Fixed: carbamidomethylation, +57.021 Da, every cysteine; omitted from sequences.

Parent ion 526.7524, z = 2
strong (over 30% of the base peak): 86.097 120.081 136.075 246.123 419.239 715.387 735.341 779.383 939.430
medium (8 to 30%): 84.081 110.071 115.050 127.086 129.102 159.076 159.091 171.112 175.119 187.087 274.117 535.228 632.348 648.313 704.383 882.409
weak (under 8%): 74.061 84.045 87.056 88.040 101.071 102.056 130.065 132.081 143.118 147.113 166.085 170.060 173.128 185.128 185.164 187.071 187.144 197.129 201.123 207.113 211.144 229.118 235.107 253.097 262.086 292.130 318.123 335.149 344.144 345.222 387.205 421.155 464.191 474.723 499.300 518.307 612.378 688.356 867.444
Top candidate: SWM[+15.9949]NVPFR [0.99]
Modifications: oxidation on M3; Mass error: -0.7 ppm; From protein: Phosphoserine aminotransferase (serC, Q9HZ66); Position in protein: 295-302; Protein's organism: Pseudomonas aeruginosa; Neutral mass: 1051.490 Da; Residues whose order the peaks leave open: S1-W2, P6-F7
Ion assignments:
87.056,immonium N
120.081,immonium F
159.091,immonium W
175.119,y1
246.123,a2
274.117,b2
419.239,y3
421.155,b3
474.723,y7-NH3++
518.307,y4
632.348,y5
715.387,y6-CH4SO
779.383,y6

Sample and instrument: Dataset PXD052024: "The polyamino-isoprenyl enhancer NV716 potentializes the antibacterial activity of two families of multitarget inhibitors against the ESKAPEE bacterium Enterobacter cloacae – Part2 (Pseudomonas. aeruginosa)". Source species: Pseudomonas aeruginosa BWHPSA046. Experimental condition: strain: PAO1; material: total cell lysate; extract: streptavidin enrichment of desthiobiotin-clicked proteins. Cleaved with trypsin. The peptides were measured on Q Exactive Plus. Fragment m/z values are singly charged equivalents where a charge could be assigned, and as recorded otherwise.